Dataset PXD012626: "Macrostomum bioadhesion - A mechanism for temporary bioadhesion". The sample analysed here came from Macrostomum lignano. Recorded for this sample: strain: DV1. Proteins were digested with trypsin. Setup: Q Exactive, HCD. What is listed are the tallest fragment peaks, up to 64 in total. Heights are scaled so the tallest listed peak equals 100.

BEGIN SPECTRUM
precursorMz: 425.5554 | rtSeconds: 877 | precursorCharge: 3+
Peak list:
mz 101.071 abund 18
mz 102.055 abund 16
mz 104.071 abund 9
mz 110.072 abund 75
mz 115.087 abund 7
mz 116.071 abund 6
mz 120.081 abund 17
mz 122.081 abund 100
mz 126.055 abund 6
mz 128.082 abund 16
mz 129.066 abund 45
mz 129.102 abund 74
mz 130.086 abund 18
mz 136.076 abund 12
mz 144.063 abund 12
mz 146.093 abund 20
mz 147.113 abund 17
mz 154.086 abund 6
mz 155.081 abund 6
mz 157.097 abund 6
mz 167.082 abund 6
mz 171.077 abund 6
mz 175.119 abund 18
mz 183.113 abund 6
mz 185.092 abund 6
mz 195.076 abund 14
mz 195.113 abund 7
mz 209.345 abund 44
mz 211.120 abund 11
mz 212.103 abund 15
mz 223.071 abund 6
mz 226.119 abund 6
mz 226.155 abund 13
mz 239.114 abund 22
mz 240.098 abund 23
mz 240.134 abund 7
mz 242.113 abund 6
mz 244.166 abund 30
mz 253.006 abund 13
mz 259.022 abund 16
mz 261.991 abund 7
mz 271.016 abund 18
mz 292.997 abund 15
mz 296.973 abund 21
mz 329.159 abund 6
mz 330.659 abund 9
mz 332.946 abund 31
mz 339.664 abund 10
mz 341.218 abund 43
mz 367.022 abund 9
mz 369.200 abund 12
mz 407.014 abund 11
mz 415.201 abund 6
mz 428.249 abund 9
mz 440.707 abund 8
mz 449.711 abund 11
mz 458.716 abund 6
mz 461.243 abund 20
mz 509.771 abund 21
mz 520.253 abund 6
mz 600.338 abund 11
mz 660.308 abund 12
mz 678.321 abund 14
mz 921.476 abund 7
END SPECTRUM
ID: QQPPSHATSPPK
Chance of being right: 0.99
Modifications: none
Formula: C55H87N17O18
Monoisotopic mass: 1273.6415 Da
Cleavages seen: 8 of 11
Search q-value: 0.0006
Measured neutral mass: 1273.644 Da
Residues the ladder does not order: P4-S5, A7-T8
Fragment assignments:
- 101.071: a1
- 110.072: H immonium
- 129.102: y1-18
- 130.086: y1-17
- 147.113: y1
- 226.155: y2-18
- 239.114: b2-18
- 240.098: b2-17
- 244.166: y2
- 329.159: b6-18^2
- 341.218: y3
- 369.200: y7^2
- 415.201: b8-18^2
- 428.249: y4
- 458.716: b9-18^2
- 461.243: y9^2
- 509.771: y10^2
- 520.253: b5-18
- 600.338: y6
- 921.476: y9